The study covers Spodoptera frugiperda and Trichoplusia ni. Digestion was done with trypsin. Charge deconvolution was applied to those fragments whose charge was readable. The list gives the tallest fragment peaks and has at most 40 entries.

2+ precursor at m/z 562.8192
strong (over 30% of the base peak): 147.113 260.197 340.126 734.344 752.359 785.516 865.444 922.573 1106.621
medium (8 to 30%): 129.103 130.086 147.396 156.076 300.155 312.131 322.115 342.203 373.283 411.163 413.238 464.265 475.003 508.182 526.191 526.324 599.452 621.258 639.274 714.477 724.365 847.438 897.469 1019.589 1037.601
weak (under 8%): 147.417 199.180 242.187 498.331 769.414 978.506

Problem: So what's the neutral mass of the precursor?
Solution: 1123.624 Da, obtained as 2 × (m/z − 1.00728).

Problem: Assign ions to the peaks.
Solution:
y1 +K	147.113
y2 +L	260.197
y3 +I	373.283
y5 +LL	599.452
y6 +D	714.477
y7 +A	785.516
y8 +H	922.573
y9 +N(+0.98)	1037.601
b3 +SN(+0.98)H	340.126
b4 +A	411.163
b5 +D	526.191
b6 +L	639.274
b7 +L	752.359
b8 +I	865.444
y1-H2O	129.103
y1-NH3	130.086
y2-H2O	242.187
y9-H2O	1019.589
b3-H2O	322.115
b5-H2O	508.182
b6-H2O	621.258
b7-H2O	734.344
b8-H2O	847.438
a3	312.131
a7	724.365
int(ADL)	300.155
int(DLL)	342.203
int(ADLL)	413.238

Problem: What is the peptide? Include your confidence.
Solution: SN(+0.98)HADLLILK
How sure: 98%

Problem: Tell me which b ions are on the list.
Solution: b3, b4, b5, b6, b7 and b8.

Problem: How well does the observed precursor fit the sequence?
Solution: A theoretical m/z of 562.8191 puts the error at +0.1 ppm.